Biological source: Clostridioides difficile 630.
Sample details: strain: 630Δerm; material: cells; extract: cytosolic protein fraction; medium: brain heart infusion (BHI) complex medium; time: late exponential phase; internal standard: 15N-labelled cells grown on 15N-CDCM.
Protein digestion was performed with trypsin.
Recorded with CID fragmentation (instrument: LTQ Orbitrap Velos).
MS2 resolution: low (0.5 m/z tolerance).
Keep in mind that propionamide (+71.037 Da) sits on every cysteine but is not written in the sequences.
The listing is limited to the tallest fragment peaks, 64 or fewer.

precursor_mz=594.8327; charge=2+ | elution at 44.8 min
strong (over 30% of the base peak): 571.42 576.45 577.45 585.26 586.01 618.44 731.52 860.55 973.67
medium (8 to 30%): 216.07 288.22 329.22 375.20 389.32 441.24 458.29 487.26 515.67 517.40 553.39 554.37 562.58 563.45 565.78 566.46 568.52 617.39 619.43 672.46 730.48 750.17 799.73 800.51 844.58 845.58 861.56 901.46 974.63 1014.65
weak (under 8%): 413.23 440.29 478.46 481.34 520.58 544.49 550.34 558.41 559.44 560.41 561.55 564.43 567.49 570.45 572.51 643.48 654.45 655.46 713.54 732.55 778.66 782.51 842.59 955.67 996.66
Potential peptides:
1. TNLELTQTIR (confidence 99%)
Mods: none; Elemental formula: C50H89N15O18; Theoretical neutral mass: 1187.6510 Da; Precursor mass error: -0.1 ppm; Matched intensity: 65%; Cleavages seen: 9 of 9; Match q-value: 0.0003; Observed mass: 1187.651 Da
Labelled peaks:
m/z 288.22: y(2)
m/z 389.32: y(3)
m/z 517.40: y(4)
m/z 618.44: y(5)
m/z 731.52: y(6)
m/z 860.55: y(7)
m/z 973.67: y(8)
m/z 544.49: y(9) 2+
m/z 216.07: b(2)
m/z 329.22: b(3)
m/z 458.29: b(4)
m/z 571.42: b(5)
m/z 672.46: b(6)
m/z 800.51: b(7)
m/z 901.46: b(8)
m/z 1014.65: b(9)
m/z 713.54: y(6)-H2O
m/z 842.59: y(7)-H2O
m/z 955.67: y(8)-H2O
m/z 440.29: b(4)-H2O
m/z 441.24: b(4)-NH3
m/z 553.39: b(5)-H2O
m/z 554.37: b(5)-NH3
m/z 654.45: b(6)-H2O
m/z 782.51: b(7)-H2O
m/z 996.66: b(9)-H2O
m/z 586.01: p-H2O 2+
m/z 572.51: b(5) 13C
m/z 619.43: y(5) 13C
m/z 732.55: y(6) 13C
m/z 861.56: y(7) 13C
m/z 974.63: y(8) 13C